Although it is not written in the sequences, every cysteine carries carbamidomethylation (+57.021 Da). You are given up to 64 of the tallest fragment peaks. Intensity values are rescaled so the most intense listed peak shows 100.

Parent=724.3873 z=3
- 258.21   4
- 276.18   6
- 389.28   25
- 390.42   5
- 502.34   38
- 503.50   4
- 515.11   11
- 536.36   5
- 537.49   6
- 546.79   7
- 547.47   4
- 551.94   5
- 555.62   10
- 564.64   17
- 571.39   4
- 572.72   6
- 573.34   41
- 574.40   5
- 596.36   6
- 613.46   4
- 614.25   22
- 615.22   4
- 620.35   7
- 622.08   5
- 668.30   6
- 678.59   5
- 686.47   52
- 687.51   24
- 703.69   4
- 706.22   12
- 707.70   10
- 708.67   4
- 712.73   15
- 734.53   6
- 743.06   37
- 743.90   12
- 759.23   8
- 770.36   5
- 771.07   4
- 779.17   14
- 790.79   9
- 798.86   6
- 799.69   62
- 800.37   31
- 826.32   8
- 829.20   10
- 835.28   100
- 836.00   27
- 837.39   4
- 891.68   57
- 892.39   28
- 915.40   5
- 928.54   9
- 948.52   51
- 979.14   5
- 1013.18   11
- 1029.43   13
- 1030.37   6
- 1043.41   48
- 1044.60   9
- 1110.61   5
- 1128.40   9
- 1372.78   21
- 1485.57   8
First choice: ITTAQVDADNVDELIALIEK - 99%
Modified residues: none | Chemical formula: C94H159N23O35 | Calculated mass: 2170.1369 Da | Backbone bonds with an ion: 13 of 19 | Stretches of unproven order: I1-T2, T3-Q5, D7-A8, N10-V11, D12-E13
Explained peaks:
mz,ion
276.18,y(2)
389.28,y(3)
390.42,y(3) 13C
502.34,y(4)
503.50,y(4) 13C
515.11,b(5) or b(10)^2+
564.64,b(11)^2+
573.34,y(5)
574.40,y(5) 13C
596.36,b(6)-H2O
613.46,b(12)-H2O^2+
614.25,b(6)
615.22,b(6) 13C
686.47,y(6) or y(12)^2+
734.53,b(14)-H2O^2+
743.06,b(14)^2+
770.36,y(14)-H2O^2+
779.17,y(14)^2+
790.79,b(15)-H2O^2+
799.69,y(7) or b(15)^2+
800.37,b(8)
826.32,b(16)-H2O^2+
829.20,y(15)^2+
835.28,b(16)^2+
891.68,b(17)^2+
915.40,b(9)
928.54,y(8) or y(17)^2+
948.52,b(18)^2+
979.14,y(18)^2+
1013.18,b(19)^2+
1029.43,b(10) or y(19)^2+
1043.41,y(9)
1044.60,y(9) 13C
1110.61,b(11)-H2O
1128.40,b(11)
1372.78,b(13)
1485.57,b(14)

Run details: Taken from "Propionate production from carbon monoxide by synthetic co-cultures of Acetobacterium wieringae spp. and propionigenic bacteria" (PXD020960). Organisms in this study: Acetobacterium wieringae and Anaerotignum neopropionicum DSM 3847. Cell pellets lysed in SDS buffer with sonication; 60 µg protein run shortly on SDS-PAGE, lane cut into four slices, reduced, alkylated, in-gel trypsin digested, C18 cleanup; nanoLC C18 reversed phase, LTQ-Orbitrap XL positive mode, data-dependent CID MS/MS, label-free quantitation. Sample details: strain: Acetobacterium wieringae strain JM + Anaerotignum neopropionicum DSM 3847; material: cell pellet; treatment: carbon monoxide with 20 mM acetate; medium: basal medium with 1 mM formate, 0.1 g/L yeast extract, 20 mM acetate, CO/N2/CO2 (50:30:20) headspace; time: day 4; extract: SDS lysate, in-gel trypsin digest; fraction: gel slice 1. Digest: trypsin. Ion dissociation was performed by CID. Fragment tolerance: 0.5 m/z.